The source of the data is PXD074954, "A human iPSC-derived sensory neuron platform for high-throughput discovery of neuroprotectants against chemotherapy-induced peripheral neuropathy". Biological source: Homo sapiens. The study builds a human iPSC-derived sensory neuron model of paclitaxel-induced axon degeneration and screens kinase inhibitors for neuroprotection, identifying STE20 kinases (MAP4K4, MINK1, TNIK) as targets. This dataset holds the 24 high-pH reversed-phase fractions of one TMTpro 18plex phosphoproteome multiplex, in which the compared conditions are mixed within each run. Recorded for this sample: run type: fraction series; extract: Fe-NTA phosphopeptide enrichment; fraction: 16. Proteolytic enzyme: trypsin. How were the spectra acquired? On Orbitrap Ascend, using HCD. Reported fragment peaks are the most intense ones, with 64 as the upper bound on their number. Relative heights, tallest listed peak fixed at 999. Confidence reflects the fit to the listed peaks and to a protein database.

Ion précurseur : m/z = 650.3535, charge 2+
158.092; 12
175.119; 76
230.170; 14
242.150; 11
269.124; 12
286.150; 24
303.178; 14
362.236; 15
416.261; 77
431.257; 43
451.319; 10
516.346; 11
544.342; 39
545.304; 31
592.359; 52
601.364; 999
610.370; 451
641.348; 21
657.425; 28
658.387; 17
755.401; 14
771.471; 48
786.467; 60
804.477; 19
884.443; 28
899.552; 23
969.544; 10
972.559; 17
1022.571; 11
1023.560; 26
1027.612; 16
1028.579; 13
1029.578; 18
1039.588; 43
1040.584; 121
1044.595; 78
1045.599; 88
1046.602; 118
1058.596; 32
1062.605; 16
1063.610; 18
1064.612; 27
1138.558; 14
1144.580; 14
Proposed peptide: (tmtpro)-GS(ph)LLELQR (99%)
Mods: a TMTpro tag on the N-terminus and phosphorylation on S2
Elemental formula: C47[13C]7H96N13[15N]2O19P
Calculated mass: 1298.6920 Da
Intensity explained: 56%
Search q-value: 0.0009
Taxon: Homo sapiens
Neutral mass: 1298.692 Da
Order taken from the database: none
Fragment ions: 158.092 -> y(1)-NH3; 175.119 -> y(1); 242.150 -> int LQ; 286.150 -> y(2)-NH3; 303.178 -> y(2); 362.236 -> b(1); 416.261 -> y(3); 431.257 -> b(2)-H3PO4; 544.342 -> b(3)-H3PO4; 545.304 -> y(4); 601.364 -> p-H3PO4++; 641.348 -> p-H2O++; 657.425 -> b(4)-H3PO4; 658.387 -> y(5); 755.401 -> b(4); 771.471 -> y(6); 786.467 -> b(5)-H3PO4; 884.443 -> b(5); 899.552 -> b(6)-H3PO4; 1027.612 -> b(7)-H3PO4